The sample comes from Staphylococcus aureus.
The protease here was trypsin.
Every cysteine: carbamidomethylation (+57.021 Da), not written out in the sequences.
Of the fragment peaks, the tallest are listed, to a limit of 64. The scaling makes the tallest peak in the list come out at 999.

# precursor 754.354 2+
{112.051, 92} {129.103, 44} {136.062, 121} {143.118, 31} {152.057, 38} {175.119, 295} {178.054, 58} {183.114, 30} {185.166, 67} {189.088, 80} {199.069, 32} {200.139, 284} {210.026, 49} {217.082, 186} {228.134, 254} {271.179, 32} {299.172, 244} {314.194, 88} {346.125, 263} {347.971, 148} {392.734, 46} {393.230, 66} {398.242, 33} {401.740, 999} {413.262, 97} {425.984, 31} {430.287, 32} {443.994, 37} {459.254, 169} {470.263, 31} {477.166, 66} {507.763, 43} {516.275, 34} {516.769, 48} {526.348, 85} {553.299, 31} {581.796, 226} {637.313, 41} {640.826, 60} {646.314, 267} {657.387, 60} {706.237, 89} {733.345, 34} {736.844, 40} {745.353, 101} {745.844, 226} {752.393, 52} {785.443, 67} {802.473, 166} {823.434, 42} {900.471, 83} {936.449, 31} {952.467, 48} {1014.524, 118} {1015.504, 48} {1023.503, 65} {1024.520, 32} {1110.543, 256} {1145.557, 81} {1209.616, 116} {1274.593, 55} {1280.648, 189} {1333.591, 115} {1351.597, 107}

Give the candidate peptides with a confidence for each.
  SEEMNDQMLVRR: 0.99

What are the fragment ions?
[(175.119, "y1"), (430.287, "y3"), (802.473, "y6"), (401.740, "y6²⁺"), (459.254, "y7²⁺"), (516.275, "y8²⁺"), (581.796, "y9²⁺"), (646.314, "y10²⁺"), (217.082, "b2"), (346.125, "b3"), (477.166, "b4"), (706.237, "b6"), (1333.591, "b11"), (314.194, "y2-NH3"), (413.262, "y3-NH3"), (526.348, "y4-NH3"), (657.387, "y5-NH3"), (785.443, "y6-NH3"), (393.230, "y6-NH3²⁺"), (900.471, "y7-NH3"), (1014.524, "y8-NH3"), (507.763, "y8-NH3²⁺"), (1145.557, "y9-NH3"), (1274.593, "y10-NH3"), (637.313, "y10-H2O²⁺"), (199.069, "b2-H2O"), (189.088, "a2"), (745.353, "p-H2O²⁺"), (745.844, "p-NH3²⁺")]
Likely interfering peptide: NIAVSAEAAQDYKK/2 at m/z 754.39, with b2 228.134, b3 299.172, b4 398.242, y4 553.299, y6 752.393, y7 823.434, y10 1110.543, y11 1209.616, y12 1280.648